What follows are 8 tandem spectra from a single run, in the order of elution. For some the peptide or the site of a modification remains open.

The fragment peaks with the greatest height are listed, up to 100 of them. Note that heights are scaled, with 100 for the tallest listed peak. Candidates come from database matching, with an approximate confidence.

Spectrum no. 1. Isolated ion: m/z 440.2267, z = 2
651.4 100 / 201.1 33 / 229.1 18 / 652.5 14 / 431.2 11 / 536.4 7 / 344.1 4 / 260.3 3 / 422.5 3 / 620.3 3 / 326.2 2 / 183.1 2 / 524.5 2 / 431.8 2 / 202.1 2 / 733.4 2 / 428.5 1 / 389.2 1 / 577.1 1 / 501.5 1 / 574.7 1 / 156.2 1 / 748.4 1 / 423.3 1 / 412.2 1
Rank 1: N[Deamidated]LDFELK
Match probability: 0.50
Not ruled out: N[Deamidated]IDFEIK (prob. 0.50)
Mass alone cannot separate the I and L versions.
Peak assignments for the first candidate: 201.1 [a2], 229.1 [b2], 260.3 [y2], 344.1 [b3], 431.2 [prec-H2O 2+], 536.4 [y4], 620.3 [b5], 651.4 [y5], 652.5 [y5 iso1]

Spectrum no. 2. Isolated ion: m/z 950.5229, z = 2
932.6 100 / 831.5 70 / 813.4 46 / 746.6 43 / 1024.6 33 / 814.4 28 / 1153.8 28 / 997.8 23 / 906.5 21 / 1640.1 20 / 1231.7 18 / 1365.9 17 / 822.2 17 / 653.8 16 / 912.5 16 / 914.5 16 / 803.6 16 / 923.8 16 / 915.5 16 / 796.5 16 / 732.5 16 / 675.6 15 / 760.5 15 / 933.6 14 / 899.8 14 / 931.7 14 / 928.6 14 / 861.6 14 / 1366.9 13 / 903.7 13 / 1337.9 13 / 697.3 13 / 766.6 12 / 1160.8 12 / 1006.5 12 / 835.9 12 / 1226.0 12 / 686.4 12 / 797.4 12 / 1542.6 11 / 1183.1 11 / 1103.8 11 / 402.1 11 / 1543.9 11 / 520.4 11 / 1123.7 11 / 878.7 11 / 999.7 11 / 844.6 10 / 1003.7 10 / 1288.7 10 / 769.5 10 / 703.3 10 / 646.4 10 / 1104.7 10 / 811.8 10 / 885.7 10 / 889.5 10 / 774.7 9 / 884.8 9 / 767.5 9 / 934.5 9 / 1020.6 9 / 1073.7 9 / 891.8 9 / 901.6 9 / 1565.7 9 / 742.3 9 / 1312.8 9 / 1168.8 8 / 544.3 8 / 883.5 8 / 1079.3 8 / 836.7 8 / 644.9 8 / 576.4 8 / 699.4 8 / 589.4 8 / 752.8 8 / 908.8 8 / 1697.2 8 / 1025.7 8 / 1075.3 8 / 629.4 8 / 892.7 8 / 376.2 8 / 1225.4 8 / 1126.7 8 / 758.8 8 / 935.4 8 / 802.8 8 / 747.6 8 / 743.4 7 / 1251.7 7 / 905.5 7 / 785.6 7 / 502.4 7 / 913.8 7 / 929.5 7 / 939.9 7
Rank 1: KQELLQSLEVGSVLD[Carbamidomethyl]GK
Match probability: 0.45
Not ruled out: KQE[Carbamidomethyl]LLQSLEVGSVLDGK (prob. 0.10); KQELLQSLEVGSVLDGK[Carbamidomethyl] (prob. 0.05); none of these (prob. 0.40)
Same sequence; the site is what is uncertain.
Peak assignments for the first candidate: 376.2 [y3], 644.9 [y12 2+], 675.6 [y6], 732.5 [y7], 831.5 [y8], 1073.7 [y10], 1160.8 [y11], 1168.8 [b10], 1288.7 [y12], 1312.8 [b12], 1697.2 [b15]

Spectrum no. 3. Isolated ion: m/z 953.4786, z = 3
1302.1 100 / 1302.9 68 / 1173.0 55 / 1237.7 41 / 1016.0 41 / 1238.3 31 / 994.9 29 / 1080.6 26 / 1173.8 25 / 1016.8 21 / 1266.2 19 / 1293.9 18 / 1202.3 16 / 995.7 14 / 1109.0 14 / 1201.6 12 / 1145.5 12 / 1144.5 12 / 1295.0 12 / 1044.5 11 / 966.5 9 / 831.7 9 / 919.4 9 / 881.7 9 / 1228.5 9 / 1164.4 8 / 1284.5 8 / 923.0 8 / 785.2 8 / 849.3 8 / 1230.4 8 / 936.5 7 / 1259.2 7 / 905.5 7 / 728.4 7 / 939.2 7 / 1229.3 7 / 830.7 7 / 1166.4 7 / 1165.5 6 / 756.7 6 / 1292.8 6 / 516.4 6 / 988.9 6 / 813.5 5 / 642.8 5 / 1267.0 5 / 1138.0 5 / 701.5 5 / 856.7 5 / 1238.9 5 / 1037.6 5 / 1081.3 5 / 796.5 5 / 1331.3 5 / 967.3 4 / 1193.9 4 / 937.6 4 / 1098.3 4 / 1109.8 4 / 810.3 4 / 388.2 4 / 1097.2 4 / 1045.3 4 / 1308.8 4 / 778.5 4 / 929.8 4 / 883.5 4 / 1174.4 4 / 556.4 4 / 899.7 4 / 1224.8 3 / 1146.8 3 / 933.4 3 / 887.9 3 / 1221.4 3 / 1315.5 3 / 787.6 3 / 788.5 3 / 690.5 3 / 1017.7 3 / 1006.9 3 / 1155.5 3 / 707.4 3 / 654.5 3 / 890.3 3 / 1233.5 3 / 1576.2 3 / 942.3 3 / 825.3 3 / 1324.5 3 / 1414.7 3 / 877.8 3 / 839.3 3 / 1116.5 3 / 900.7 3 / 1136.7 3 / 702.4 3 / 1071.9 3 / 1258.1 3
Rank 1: not identified

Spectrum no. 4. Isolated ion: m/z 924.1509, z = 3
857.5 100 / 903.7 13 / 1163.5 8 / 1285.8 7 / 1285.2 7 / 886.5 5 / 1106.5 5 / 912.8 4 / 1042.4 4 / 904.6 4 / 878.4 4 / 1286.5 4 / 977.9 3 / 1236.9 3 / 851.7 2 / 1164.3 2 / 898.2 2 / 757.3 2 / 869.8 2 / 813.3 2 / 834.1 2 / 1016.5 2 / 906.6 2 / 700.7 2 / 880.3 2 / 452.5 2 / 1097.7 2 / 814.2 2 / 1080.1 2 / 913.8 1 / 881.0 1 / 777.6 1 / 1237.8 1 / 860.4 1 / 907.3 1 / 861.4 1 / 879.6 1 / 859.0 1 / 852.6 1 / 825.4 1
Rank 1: NSPFNQEQAELLNRLLPTLTESQK
Match probability: 0.99
Elemental formula: C120H196N34O41 | Calculated monoisotopic mass: 2769.4297 Da | From protein: Sulfite reductase [NADPH] flavoprotein alpha-component (cysJ, O32214) | Specificity: one end was not made by the enzyme
Peak assignments: 757.3 [y13 2+], 857.5 [y22 3+], 903.7 [y8], 904.6 [y8 iso1], 977.9 [y17 2+], 1042.4 [y18 2+], 1106.5 [y19 2+], 1163.5 [y20 2+], 1236.9 [y21 2+], 1285.2 [y22 2+], 1285.8 [y11]

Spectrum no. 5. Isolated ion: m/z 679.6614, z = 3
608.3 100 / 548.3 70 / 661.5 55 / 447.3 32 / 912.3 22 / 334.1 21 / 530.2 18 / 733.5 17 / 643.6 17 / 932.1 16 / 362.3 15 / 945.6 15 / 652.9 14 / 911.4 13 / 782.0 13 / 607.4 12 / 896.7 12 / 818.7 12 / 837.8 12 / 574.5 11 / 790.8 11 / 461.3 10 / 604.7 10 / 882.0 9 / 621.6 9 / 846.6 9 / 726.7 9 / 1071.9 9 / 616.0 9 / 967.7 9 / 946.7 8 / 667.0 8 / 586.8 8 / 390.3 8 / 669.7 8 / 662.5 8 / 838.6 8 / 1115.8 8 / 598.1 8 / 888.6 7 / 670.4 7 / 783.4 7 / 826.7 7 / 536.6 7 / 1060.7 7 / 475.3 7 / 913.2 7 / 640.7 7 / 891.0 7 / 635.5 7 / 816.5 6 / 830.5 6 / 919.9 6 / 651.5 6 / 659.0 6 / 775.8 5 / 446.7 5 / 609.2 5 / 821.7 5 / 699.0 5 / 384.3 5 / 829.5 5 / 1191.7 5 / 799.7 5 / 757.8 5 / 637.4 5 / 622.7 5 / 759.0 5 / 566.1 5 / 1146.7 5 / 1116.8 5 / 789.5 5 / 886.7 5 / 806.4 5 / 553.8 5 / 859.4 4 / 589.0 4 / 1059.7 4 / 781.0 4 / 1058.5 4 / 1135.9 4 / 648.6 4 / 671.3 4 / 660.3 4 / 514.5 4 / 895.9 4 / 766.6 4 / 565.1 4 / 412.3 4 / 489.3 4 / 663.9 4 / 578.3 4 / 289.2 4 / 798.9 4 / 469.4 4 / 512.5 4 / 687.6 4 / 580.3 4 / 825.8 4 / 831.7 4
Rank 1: SSPNTETLTQ[Deamidated]MIEEISQK
Match probability: 0.75
Not ruled out: none of these (prob. 0.25)
Peak assignments: 362.3 [y3], 475.3 [y4], 604.7 [y10 2+ or y5], 652.9 [b12 2+], 733.5 [y6], 782.0 [b14 2+], 826.7 [y14 2+], 830.5 [b8], 831.7 [b8 iso1], 846.6 [y7], 882.0 [b16 2+], 932.1 [y16 2+], 1060.7 [b10], 1191.7 [b11]

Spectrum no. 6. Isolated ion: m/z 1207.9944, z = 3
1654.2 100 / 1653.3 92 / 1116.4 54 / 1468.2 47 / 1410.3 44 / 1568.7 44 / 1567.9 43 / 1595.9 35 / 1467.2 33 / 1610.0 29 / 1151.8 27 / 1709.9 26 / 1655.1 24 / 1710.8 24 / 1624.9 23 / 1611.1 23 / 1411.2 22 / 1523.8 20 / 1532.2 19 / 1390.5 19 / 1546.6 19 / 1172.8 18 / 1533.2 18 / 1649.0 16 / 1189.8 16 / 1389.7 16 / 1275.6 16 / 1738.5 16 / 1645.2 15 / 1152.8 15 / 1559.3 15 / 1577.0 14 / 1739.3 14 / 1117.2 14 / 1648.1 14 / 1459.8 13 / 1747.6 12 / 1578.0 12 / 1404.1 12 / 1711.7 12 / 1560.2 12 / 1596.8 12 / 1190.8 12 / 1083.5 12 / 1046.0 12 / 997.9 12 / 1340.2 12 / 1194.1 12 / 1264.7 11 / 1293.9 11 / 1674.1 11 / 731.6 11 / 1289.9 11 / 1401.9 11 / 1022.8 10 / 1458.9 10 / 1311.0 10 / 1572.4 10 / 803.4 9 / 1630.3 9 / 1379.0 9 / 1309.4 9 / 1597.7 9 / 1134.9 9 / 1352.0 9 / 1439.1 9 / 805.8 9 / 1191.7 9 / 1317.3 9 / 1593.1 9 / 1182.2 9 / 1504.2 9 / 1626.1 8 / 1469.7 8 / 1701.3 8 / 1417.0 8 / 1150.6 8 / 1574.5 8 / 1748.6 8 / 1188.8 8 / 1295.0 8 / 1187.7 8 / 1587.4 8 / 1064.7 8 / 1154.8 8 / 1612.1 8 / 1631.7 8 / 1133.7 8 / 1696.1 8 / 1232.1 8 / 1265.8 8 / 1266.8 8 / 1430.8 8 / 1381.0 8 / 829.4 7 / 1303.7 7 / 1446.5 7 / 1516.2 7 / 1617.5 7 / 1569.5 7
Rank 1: C[Carbamidomethyl]DVIAEGVVEATRQ[Deamidated]VGLTLPLVVRLEGTNVDLGK
Match probability: 0.75
Not ruled out: none of these (prob. 0.25)
Peak assignments: 803.4 [y8], 997.9 [y19 2+ or b19-H2O 2+], 1116.4 [y32 3+], 1154.8 [y33 3+], 1189.8 [y22 2+], 1340.2 [y25 2+], 1381.0 [y26-H2O 2+], 1410.3 [b26 2+], 1439.1 [b27 2+ or y27 2+], 1468.2 [y28 2+], 1546.6 [b29 2+], 1567.9 [y30 2+], 1595.9 [b30 2+], 1610.0 [y15], 1611.1 [y15 iso1], 1653.3 [b31 2+], 1674.1 [y32 2+], 1709.9 [b32 2+], 1738.5 [b33 2+]

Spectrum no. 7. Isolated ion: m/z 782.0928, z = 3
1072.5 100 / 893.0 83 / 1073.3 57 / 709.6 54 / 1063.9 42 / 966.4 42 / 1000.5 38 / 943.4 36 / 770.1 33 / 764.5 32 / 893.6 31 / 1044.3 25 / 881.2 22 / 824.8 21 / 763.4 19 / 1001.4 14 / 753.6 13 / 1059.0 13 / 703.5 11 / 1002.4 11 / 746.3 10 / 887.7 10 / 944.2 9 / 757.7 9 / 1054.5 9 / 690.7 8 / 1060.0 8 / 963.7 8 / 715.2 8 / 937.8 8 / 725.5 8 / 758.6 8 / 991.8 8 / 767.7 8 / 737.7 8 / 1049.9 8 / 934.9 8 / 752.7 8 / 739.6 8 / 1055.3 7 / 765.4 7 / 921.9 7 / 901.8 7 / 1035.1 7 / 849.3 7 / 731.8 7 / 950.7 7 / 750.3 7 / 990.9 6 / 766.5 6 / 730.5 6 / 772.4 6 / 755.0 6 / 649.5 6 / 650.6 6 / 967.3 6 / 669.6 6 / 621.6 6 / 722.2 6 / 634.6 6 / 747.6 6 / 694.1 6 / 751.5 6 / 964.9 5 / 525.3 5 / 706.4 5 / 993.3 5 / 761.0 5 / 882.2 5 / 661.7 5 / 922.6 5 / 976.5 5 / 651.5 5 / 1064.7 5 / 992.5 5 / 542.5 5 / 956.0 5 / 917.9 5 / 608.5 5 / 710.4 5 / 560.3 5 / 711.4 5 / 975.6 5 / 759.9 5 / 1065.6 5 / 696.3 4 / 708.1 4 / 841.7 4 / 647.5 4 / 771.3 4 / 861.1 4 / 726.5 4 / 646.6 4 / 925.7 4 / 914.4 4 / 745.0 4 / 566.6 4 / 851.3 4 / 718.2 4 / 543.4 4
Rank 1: SLGSNTPIN[Deamidated]MIRATLQGLSELK
Match probability: 0.70
Not ruled out: SLGSNTPINMIRATLQ[Deamidated]GLSELK (prob. 0.15); none of these (prob. 0.15)
Same sequence; the site is what is uncertain.
From protein: Small ribosomal subunit protein uS5 (rpsE, P21467)
Peak assignments for the first candidate: 560.3 [b6], 887.7 [y8], 893.0 [y16 2+], 943.4 [y17 2+], 1000.5 [y18 2+], 1044.3 [y19 2+], 1072.5 [y20 2+]

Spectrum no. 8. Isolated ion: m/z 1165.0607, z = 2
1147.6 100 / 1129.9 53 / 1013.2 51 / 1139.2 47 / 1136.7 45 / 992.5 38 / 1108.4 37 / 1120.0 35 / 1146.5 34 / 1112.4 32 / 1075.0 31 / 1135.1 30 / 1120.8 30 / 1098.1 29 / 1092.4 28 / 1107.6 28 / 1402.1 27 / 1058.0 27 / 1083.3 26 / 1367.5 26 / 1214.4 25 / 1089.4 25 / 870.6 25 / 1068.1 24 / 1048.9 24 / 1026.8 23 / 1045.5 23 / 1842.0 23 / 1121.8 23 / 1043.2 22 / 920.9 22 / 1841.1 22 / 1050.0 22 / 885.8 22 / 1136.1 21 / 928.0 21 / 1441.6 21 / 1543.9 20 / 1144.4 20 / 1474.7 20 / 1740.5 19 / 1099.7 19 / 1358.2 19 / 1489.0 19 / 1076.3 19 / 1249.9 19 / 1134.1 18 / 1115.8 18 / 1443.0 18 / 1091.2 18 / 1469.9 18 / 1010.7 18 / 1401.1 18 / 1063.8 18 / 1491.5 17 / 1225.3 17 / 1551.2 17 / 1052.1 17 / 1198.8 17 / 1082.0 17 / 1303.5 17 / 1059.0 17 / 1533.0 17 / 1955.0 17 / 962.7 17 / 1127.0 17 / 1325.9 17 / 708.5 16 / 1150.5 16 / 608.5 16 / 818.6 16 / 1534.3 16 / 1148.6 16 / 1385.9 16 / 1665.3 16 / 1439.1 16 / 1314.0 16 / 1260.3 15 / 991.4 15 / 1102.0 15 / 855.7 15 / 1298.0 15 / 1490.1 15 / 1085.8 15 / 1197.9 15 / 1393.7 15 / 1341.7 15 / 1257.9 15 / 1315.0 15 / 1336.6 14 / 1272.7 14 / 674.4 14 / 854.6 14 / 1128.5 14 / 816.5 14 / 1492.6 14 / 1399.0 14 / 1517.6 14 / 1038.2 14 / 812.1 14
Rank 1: unknown

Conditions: The material is from Bacillus subtilis subsp. subtilis str. 168. Recorded for this sample: strain: 168 trp+; material: cells (intracellular proteins); extract: Lys-C digest; method: LTQ Orbitrap Elite, CID. The fragmentation method was CID. Fragment m/z values are accurate only to about 0.5.